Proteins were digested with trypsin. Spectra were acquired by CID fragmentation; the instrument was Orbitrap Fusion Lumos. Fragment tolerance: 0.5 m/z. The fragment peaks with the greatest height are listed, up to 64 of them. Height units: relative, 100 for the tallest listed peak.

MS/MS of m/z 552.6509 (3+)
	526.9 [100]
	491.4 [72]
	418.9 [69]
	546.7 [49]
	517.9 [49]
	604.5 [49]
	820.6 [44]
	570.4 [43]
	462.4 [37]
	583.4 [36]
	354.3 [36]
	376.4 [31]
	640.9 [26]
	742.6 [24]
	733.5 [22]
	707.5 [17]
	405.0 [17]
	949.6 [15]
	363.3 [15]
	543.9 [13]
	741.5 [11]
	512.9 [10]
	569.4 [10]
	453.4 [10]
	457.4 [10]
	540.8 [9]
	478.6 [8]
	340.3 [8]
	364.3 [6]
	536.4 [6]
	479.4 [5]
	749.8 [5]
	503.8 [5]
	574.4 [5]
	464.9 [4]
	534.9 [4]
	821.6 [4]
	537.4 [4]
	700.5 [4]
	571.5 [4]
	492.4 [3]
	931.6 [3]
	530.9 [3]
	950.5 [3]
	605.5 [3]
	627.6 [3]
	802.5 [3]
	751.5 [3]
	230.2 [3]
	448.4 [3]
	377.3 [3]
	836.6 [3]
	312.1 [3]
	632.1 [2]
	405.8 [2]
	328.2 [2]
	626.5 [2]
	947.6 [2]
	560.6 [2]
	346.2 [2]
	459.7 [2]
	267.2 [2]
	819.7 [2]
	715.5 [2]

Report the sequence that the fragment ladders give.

Precursor m/z 552.6509, charge 3+, neutral mass 1654.931 Da.

y ladder, starting at 19.018 for water plus a proton, read from the C-terminus:
y1 376.4: +357.4 = K(+229.16)
y2 491.4: +115.0 = D
y3 604.5: +113.1 = L/I
y4 733.5: +129.0 = E
y5 820.6: +87.1 = S
y6 949.6: +129.0 = E
From: last y ion; to: whole peptide (MH+); difference: 706.3 = a gap that this step does not resolve

With a proton (1.007) as the starting point, the b ladder from the N-terminus reads:
b2 457.4: +456.4 = a gap that fits A + R, or L/I + N, or Q + V, after taking off the terminal +229.16 (order open)
b3 570.4: +113.0 = L/I
b4 707.5: +137.1 = H
b5 836.6: +129.1 = E

What the steps support is [456.4 Da]LHESELDK(tmt); they leave the rest open. L = Leu or Ile.

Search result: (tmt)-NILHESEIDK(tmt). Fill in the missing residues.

456.4: (tmt)-NI, 456.290 by calculation
Total: 1654.930 Da calculated, 1654.931 Da from the precursor.

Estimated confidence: 99%
Labelled peaks:
ion	m/z
b4(2+)	354.3
y7(3+)	363.3
y1	376.4
y1 13C	377.3
b5(2+)	418.9
b6-H2O(2+)	453.4
b2	457.4
b6(2+)	462.4
y2	491.4
y2 13C	492.4
b7-H2O(2+)	517.9
b7(2+)	526.9
y7(2+)	543.9
prec-H2O(3+)	546.7
b3	570.4
b3 13C	571.5
b8(2+)	583.4
y3	604.5
y3 13C	605.5
b9(2+)	640.9
b4	707.5
y4-H2O	715.5
y4	733.5
y5-H2O	802.5
y5	820.6
y5 13C	821.6
b5	836.6
y6-H2O	931.6
y6	949.6
y6 13C	950.5